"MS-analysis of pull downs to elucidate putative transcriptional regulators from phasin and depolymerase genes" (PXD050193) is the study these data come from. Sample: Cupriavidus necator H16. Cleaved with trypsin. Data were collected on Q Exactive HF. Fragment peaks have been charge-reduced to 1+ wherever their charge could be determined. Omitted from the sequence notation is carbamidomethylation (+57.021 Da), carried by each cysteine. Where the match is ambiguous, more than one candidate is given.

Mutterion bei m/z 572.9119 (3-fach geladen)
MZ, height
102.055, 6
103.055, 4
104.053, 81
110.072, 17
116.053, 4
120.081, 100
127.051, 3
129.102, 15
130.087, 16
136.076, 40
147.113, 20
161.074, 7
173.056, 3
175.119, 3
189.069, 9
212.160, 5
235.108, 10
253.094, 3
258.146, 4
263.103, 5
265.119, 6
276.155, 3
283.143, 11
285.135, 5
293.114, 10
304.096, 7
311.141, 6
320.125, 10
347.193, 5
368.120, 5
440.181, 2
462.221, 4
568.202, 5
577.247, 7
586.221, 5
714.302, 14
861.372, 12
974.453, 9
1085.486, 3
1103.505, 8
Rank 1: MGDFYELFHDDAEK
Probability correct: 99%
Chemical formula: C77H105N17O26S
Calculated monoisotopic mass: 1715.7137 Da
Precursor error: +0.1 ppm
Matched intensity: 94%
Cleavages seen: 11 of 13
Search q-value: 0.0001
From protein: DNA mismatch repair protein MutS (mutS, Q0KCC0)
Precursor neutral mass: 1715.714 Da
Order not fixed by the main ion series: M1-G2, F4-Y5
Ion assignments: 102.055 [imm(E)], 104.053 [imm(M)], 110.072 [imm(H)], 120.081 [imm(F)], 129.102 [y(1)-H2O], 130.087 [y(1)-NH3], 136.076 [imm(Y)], 147.113 [y(1)], 161.074 [a(2)], 173.056 [internal-GD], 189.069 [b(2)], 235.108 [internal-DF-CO], 253.094 [internal-HD], 258.146 [y(2)-H2O], 263.103 [internal-DF], 265.119 [internal-YE-CO], 276.155 [y(2)], 283.143 [internal-FY-CO], 285.135 [internal-FH], 293.114 [internal-YE], 304.096 [b(3)], 311.141 [internal-FY], 320.125 [internal-GDF], 347.193 [y(3)], 368.120 [internal-HDD], 440.181 [internal-FYE], 462.221 [y(4)], 577.247 [y(5)], 714.302 [y(6)], 861.372 [y(7)], 974.453 [y(8)], 1085.486 [y(9)-H2O], 1103.505 [y(9)]